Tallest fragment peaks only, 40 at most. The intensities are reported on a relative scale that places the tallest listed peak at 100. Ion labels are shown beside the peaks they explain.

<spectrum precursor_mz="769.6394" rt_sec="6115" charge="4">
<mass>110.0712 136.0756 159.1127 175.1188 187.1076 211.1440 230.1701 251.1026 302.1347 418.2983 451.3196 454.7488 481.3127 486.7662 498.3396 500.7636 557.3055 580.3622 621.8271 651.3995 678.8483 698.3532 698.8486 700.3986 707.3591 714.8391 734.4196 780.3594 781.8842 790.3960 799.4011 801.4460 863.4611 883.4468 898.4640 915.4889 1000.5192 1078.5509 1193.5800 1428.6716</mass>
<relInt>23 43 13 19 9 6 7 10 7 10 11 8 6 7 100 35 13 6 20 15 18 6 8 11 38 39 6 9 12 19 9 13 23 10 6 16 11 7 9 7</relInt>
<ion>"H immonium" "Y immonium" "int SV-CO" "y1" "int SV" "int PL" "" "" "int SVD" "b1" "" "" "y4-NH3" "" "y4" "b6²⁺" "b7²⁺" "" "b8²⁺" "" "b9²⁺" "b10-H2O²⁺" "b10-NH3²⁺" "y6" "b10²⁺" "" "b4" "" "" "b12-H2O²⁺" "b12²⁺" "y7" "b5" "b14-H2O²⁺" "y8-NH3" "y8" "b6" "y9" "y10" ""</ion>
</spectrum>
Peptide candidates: {"[TMTpro]-IQGMEHLENGPSVSVDYNTSDPLIR": "very high"}
Elemental formula: C126[13C]7H212N34[15N]2O45S
Theoretical neutral mass: 3074.5304 Da
Bond coverage: 16 of 24
Protein match: Tensin-1 (TNS1, Q9HBL0)
Position in protein: 436-460
Organism: Homo sapiens
Order not fixed by the main ion series: Q2-M4, P11-S12, V13-V15, S20-D21, P22-I24

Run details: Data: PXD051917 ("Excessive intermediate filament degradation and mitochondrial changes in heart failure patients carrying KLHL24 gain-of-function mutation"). The sample was obtained from Homo sapiens. Proteins were cut into peptides with trypsin. Peptides were fragmented with HCD and the spectra were recorded on Orbitrap Exploris 480.